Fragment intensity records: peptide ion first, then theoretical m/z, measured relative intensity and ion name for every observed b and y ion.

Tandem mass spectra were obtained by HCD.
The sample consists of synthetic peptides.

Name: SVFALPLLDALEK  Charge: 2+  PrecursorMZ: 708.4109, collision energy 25
[187.108,11] b2
[334.176,15] b3
[405.213,25] b4
[449.766,7] y8²⁺
[460.277,3] y4
[506.308,7] y9²⁺
[518.297,3] b5
[575.304,2] y5
[688.388,3] y6
[801.472,2] y7
[898.524,100] y8
[1011.608,14] y9
[1082.646,13] y10
[1229.714,18] y11

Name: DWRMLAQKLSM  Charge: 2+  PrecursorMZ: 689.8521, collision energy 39
[150.058,22] y1
[237.090,35] y2
[302.114,10] b2
[350.174,2] y3
[351.673,2] b5²⁺
[387.192,5] b6²⁺
[458.215,21] b3
[478.269,7] y4
[571.811,35] b9²⁺
[589.255,17] b4
[606.328,4] y5
[615.327,11] b10²⁺
[632.339,4] y10²⁺
[702.339,43] b5
[773.376,74] b6
[901.435,100] b7
[1029.530,44] b8
[1142.614,3] b9

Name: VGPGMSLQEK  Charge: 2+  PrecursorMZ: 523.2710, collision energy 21
[147.113,2] y1
[157.097,2] b2
[276.155,1] y2
[311.171,1] b4
[404.214,1] y3
[442.212,3] b5
[445.226,100] y8²⁺
[473.737,26] y9²⁺
[517.298,1] y4
[604.330,7] y5
[735.371,2] y6
[792.392,3] y7
[889.445,5] y8
[899.429,1] b9
[946.466,7] y9

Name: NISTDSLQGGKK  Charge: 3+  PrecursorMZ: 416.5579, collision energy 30
[147.113,21] y1
[228.134,15] b2
[359.216,8] y7²⁺
[389.251,23] y4
[416.214,100] b4
[467.254,25] y9²⁺
[510.770,94] y10²⁺
[517.309,19] y5
[630.393,5] y6
[717.425,10] y7
[832.452,36] y8

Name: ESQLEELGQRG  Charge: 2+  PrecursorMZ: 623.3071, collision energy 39
[217.082,4] b2
[232.140,11] y2
[345.140,14] b3
[360.199,12] y3
[417.220,78] y4
[458.225,4] b4
[530.305,63] y5
[659.347,69] y6
[788.390,100] y7
[901.474,69] y8
[1029.532,10] y9
[1116.564,3] y10

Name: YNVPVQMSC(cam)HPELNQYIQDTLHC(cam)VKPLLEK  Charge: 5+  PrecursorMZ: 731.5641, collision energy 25
[147.113,1] y1
[276.155,1] y2
[278.114,100] b2
[377.182,28] b3
[474.235,1] b4
[493.789,1] y8²⁺
[527.620,2] y13³⁺
[562.318,2] y9²⁺
[565.315,2] y14³⁺
[573.303,1] b5
[599.376,2] y5
[608.766,1] b10²⁺
[618.860,1] y10²⁺
[619.669,1] y15³⁺
[662.356,1] y16³⁺
[669.384,4] y11²⁺
[700.370,1] y17³⁺
[701.362,1] b6
[726.898,11] y12²⁺
[778.355,1] b13²⁺
[790.927,27] y13²⁺
[813.430,6] y20³⁺
[835.377,3] b14²⁺
[847.469,18] y14²⁺
[859.116,1] y21³⁺
[899.406,9] b15²⁺
[912.460,1] y22³⁺
[929.001,4] y15²⁺
[941.470,2] y23³⁺
[980.938,3] b16²⁺
[985.150,3] y24³⁺
[993.030,1] y16²⁺
[1027.837,6] y25³⁺
[1050.051,1] y17²⁺
[1060.859,2] y26³⁺
[1093.210,2] y27³⁺
[1123.629,1] y9
[1219.641,1] y20²⁺

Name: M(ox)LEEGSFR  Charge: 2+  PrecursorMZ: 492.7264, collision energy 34
[175.119,12] y1
[261.127,22] b2
[298.145,3] y5²⁺
[322.187,8] y2
[390.169,14] b3
[409.219,7] y3
[419.209,1] y7²⁺
[466.241,46] y4
[519.212,1] b4
[595.283,58] y5
[724.326,100] y6
[837.410,21] y7

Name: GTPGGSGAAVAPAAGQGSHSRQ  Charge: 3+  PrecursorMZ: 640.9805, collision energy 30
[159.076,7] b2
[264.138,3] y4²⁺
[303.178,3] y2
[307.654,3] y5²⁺
[313.151,2] b4
[336.165,5] y6²⁺
[370.172,1] b5
[390.210,9] y3
[400.194,4] y7²⁺
[428.705,10] y8²⁺
[457.204,1] b6
[464.223,12] y9²⁺
[499.742,2] y10²⁺
[527.268,7] y4
[548.268,100] y11²⁺
[583.787,55] y12²⁺
[585.263,1] b8
[614.300,6] y5
[633.321,19] y13²⁺
[656.300,1] b9
[668.839,23] y14²⁺
[671.322,21] y6
[704.358,7] y15²⁺
[732.869,16] y16²⁺
[755.368,1] b10
[776.385,7] y17²⁺
[799.381,7] y7
[804.896,12] y18²⁺
[826.405,1] b11
[833.406,19] y19²⁺
[856.402,20] y8
[881.933,16] y20²⁺
[927.439,10] y9
[998.476,6] y10
[1095.529,40] y11
[1166.566,13] y12
[1265.635,2] y13
[1336.672,1] y14

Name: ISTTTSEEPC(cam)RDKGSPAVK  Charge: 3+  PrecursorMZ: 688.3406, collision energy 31
[147.113,9] y1
[201.123,32] b2
[246.181,7] y2
[403.219,2] b4
[414.271,19] y4
[501.303,3] y5
[558.325,8] y6
[607.819,30] y11²⁺
[672.340,19] y12²⁺
[686.420,9] y7
[736.862,18] y13²⁺
[780.378,57] y14²⁺
[830.902,78] y15²⁺
[881.425,60] y16²⁺
[931.949,86] y17²⁺
[958.955,4] b18²⁺
[975.465,100] y18²⁺
[1214.631,6] y11

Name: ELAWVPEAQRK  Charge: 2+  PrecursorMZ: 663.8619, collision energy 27
[147.113,1] y1
[243.134,9] b2
[303.214,1] y2
[314.171,14] b3
[364.706,6] y6²⁺
[414.240,3] y7²⁺
[431.272,1] y3
[500.250,17] b4
[502.310,3] y4
[507.280,7] y8²⁺
[542.799,12] y9²⁺
[599.319,12] b5
[631.352,1] y5
[728.405,100] y6
[827.473,23] y7
[1013.553,11] y8
[1084.590,7] y9
[1180.611,1] b10

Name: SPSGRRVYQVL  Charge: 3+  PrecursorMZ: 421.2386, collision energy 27
[132.102,27] y1
[185.092,1] b2
[231.170,2] y2
[452.243,4] b8²⁺
[516.273,100] b9²⁺
[522.292,4] y4
[539.312,11] y9²⁺
[565.807,43] b10²⁺
[587.838,8] y10²⁺

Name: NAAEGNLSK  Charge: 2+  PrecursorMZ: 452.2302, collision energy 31
[147.113,57] y1
[186.087,51] b2
[234.145,41] y2
[257.124,6] b3
[347.229,19] y3
[518.293,59] y5
[647.336,54] y6
[718.373,100] y7

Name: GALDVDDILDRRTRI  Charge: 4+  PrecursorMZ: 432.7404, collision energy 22
[129.066,7] b2
[132.102,5] y1
[234.489,3] y5³⁺
[242.150,2] b3
[348.221,2] y8³⁺
[351.230,4] y5²⁺
[386.563,3] y9³⁺
[457.928,17] y11³⁺
[496.271,65] y12³⁺
[533.965,100] y13³⁺
[686.389,2] y11²⁺
[743.902,2] y12²⁺

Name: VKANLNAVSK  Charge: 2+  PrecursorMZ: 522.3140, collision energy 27
[147.113,6] y1
[228.171,35] b2
[234.145,21] y2
[299.208,6] b3
[320.692,1] b6²⁺
[333.213,4] y3
[356.211,1] b7²⁺
[404.250,3] y4
[405.745,1] b8²⁺
[408.732,1] y8²⁺
[413.251,1] b4
[449.261,1] b9²⁺
[472.780,84] y9²⁺
[518.293,9] y5
[526.335,3] b5
[631.377,6] y6
[640.378,1] b6
[711.415,4] b7
[745.420,16] y7
[810.483,7] b8
[816.457,100] y8
[897.515,3] b9
[944.552,2] y9